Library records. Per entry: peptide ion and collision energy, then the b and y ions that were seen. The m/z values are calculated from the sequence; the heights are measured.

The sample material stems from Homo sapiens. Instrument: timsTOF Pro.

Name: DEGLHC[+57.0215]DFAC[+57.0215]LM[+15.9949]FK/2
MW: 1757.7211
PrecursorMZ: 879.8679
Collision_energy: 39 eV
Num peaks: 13
294.181 651 y2
302.098 932 b3
415.182 842 b4
441.217 382 y3
552.241 696 b5
712.272 999 b6
714.331 584 y5
827.299 359 b7
932.437 112 y7
1045.404 573 b9
1047.464 135 y8
1205.435 651 b10
1207.495 528 y9

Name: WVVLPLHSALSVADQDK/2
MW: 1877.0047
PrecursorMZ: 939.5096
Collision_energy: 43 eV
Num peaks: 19
262.140 637 y2
286.155 344 b2
385.223 258 b3
390.198 999 y3
498.307 86 b4
505.225 663 y4
576.262 629 y5
595.360 431 b5
675.331 517 y6
708.444 612 b6
762.363 190 y7
875.447 112 y8
1003.572 500 b9
1033.516 474 y10
1116.656 439 b10
1170.575 86 y11
1283.659 86 y12
1380.712 448 y13
1592.864 112 y15

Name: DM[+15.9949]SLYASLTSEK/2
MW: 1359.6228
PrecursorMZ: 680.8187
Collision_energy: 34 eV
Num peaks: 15
263.070 270 b2
276.155 484 y2
350.102 579 b3
363.187 389 y3
463.186 706 b4
464.235 341 y4
577.319 476 y5
626.249 587 b5
664.351 79 y6
697.286 341 b6
735.388 587 y7
898.452 999 y8
998.450 103 b9
1011.536 484 y9
1098.568 436 y10

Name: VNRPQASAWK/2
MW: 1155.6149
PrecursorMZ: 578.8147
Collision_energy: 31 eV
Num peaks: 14
333.192 999 y2
370.220 361 b3
404.229 185 y3
491.261 130 y4
562.298 402 y5
595.331 370 b5
666.368 333 b6
690.357 245 y6
753.400 116 b7
787.410 537 y7
824.437 888 b8
943.511 102 y8
1010.517 301 b9
1057.554 240 y9